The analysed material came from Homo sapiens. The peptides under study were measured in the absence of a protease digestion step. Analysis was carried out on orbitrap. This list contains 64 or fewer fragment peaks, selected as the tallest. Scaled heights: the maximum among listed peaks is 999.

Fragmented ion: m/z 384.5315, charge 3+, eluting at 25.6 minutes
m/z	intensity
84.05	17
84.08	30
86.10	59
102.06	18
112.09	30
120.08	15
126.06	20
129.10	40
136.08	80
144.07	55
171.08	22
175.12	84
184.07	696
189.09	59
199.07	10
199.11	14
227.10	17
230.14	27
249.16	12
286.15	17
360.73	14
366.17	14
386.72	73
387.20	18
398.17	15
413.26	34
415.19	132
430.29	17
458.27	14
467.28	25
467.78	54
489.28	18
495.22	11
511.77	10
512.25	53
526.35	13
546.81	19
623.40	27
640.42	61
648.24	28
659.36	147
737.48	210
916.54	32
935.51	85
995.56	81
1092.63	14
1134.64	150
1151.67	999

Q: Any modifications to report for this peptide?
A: None to report.

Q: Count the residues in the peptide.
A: Length: 9 residues.

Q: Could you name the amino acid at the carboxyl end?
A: Arginine (R)

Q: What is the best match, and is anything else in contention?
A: ESYIAEQRR (almost certain)

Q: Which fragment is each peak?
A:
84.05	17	imm E-H2O
84.08	30	unknown
86.10	59	imm L/I
102.06	18	a1
112.09	30	imm R-NH3
120.08	15	unknown
126.06	20	unknown
129.10	40	unknown
136.08	80	imm Y
144.07	55	unknown
171.08	22	unknown
175.12	84	y1
184.07	696	unknown
189.09	59	a2
199.07	10	b2-H2O
199.11	14	unknown
227.10	17	unknown
230.14	27	y3++
249.16	12	unknown
286.15	17	y4-NH3++
360.73	14	unknown
366.17	14	unknown
386.72	73	y6++
387.20	18	unknown
398.17	15	unknown
413.26	34	unknown
415.19	132	unknown
430.29	17	unknown
458.27	14	unknown
467.28	25	unknown
467.78	54	unknown
489.28	18	unknown
495.22	11	unknown
511.77	10	y8++
512.25	53	unknown
526.35	13	unknown
546.81	19	unknown
623.40	27	unknown
640.42	61	unknown
648.24	28	unknown
659.36	147	y5
737.48	210	unknown
916.54	32	unknown
935.51	85	y7
995.56	81	unknown
1092.63	14	unknown
1134.64	150	unknown
1151.67	999	unknown

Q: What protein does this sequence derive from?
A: Beta-1,4-N-acetylgalactosaminyltransferase 3 (B4GALNT3, Q6L9W6), residues 566 to 574.

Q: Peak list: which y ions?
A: y1, y3, y5, y6, y7 and y8.